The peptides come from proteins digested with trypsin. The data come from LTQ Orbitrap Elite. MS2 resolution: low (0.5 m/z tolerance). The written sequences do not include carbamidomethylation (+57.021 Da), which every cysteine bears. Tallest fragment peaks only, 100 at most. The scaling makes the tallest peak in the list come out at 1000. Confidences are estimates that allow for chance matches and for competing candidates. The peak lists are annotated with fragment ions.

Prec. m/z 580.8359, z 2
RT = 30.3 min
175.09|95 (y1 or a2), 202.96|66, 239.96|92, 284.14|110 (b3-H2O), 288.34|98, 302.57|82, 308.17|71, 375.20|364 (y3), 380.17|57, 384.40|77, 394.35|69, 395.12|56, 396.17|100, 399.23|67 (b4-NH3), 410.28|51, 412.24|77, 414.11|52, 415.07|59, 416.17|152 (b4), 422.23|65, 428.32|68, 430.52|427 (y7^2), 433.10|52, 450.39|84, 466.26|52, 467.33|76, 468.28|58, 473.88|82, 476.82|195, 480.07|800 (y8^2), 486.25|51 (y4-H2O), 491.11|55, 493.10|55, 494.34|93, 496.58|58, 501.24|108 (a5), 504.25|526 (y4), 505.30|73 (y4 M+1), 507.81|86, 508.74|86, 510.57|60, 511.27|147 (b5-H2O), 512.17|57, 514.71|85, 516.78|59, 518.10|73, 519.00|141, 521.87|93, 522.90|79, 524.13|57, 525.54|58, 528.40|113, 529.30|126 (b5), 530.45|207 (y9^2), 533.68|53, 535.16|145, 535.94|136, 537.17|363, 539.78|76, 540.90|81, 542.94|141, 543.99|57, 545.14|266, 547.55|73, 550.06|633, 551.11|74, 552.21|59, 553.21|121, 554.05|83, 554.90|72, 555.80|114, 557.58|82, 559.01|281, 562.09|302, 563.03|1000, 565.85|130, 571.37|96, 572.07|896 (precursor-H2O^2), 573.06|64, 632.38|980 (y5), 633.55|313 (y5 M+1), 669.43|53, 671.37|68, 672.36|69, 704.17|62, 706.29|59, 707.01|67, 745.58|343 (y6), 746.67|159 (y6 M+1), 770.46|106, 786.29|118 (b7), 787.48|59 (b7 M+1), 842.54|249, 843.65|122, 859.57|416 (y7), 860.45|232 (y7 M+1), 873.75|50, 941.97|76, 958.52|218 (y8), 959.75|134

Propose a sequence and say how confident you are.
TTVNLKESIR
How sure: very high, 99%

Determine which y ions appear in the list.
y3, y4, y5, y6, y7, y8 and y9.

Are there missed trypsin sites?
1 missed, following K6.

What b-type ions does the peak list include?
b4, b5 and b7.

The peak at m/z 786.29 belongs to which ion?
That's b7 at m/z 786.29, in other words the first 7 residues (TTVNLKE), charge 1+.